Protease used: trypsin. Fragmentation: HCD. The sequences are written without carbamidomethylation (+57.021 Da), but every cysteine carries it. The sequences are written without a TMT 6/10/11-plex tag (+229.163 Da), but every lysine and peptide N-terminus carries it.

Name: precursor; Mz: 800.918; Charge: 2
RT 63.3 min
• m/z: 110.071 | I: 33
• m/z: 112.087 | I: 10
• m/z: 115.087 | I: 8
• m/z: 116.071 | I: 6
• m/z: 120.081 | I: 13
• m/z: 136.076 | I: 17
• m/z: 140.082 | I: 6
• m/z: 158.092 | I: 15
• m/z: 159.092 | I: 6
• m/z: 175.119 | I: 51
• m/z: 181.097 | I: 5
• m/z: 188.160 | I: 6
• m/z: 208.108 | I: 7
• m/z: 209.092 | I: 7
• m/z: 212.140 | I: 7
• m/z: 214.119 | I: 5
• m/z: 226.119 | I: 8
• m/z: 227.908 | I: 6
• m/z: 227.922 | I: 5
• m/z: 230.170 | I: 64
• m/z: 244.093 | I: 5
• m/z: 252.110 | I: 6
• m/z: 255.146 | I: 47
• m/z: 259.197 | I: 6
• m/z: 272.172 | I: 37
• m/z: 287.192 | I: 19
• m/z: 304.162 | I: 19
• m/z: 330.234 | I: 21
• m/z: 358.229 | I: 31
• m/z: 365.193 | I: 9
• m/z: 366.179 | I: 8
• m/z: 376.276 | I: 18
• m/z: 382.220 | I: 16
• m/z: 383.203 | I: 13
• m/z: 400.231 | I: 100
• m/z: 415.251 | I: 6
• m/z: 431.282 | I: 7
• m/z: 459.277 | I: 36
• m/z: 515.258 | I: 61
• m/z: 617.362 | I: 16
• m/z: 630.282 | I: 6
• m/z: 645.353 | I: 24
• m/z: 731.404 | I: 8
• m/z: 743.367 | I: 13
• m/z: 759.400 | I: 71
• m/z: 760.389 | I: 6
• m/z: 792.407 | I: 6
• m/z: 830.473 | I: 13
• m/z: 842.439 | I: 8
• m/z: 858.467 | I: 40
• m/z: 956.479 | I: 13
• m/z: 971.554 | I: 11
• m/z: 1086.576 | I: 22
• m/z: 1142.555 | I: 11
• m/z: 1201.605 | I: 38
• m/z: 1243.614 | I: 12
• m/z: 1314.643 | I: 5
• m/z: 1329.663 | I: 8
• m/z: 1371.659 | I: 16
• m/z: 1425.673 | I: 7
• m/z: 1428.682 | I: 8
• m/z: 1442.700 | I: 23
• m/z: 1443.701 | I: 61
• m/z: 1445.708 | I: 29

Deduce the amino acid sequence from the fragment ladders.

Neutral precursor mass: 1599.821 Da, from m/z 800.918 at charge 2+.

The y-ion series, read from the C-terminus, with a start of 19.018 (water plus a proton):
y1 175.119: +156.101 = R
y2 272.172: +97.053 = P
y3 400.231: +128.059 = Q
y4 515.258: +115.027 = D
y5 630.282: +115.024 = D
y6 743.367: +113.085 = L/I
y7 842.439: +99.072 = V
y8 956.479: +114.040 = N
y9 1142.555: +186.076 = W
y10 1243.614: +101.059 = T
y11 1314.643: +71.029 = A
Step from the final y ion to the whole peptide (MH+): 286.19 = G with the terminal +229.16

From the N-terminus, the b series, with one proton (1.007) as its origin:
b1 287.192: +286.185 = G with the terminal +229.16
b2 358.229: +71.037 = A
b3 459.277: +101.048 = T
b4 645.353: +186.076 = W
b5 759.400: +114.047 = N
b6 858.467: +99.067 = V
b7 971.554: +113.087 = L/I
b8 1086.576: +115.022 = D
b9 1201.605: +115.029 = D
b10 1329.663: +128.058 = Q
MH+ less water exceeds the last b ion by 253.16, corresponding to tentatively P + R, order unknown

Peptide: GATWNVLDDQPR | calculated mass: 1599.821 Da. The steps do not tell L from I, so the letters chosen there are not shown by the ladders.

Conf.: 99%
Annotated peaks: imm R-NH3 (112.087), y1-NH3 (158.092), imm W (159.092), y1 (175.119), internal NV (214.119), internal QP (226.119), intact tag (230.170), internal DQ (244.093), y2-NH3 (255.146), a1 (259.197), y2 (272.172), b1 (287.192), a2 (330.234), b2 (358.229), y3-H2O (382.220), y3-NH3 (383.203), y3 (400.231), a3 (431.282), b3 (459.277), y4 (515.258), a4 (617.362), y5 (630.282), b4 (645.353), a5 (731.404), y6 (743.367), b5 (759.400), p-NH3(2+) (792.407), a6 (830.473), y7 (842.439), b6 (858.467), y8 (956.479), b7 (971.554), b8 (1086.576), y9 (1142.555), b9 (1201.605), y10 (1243.614), y11 (1314.643), b10 (1329.663)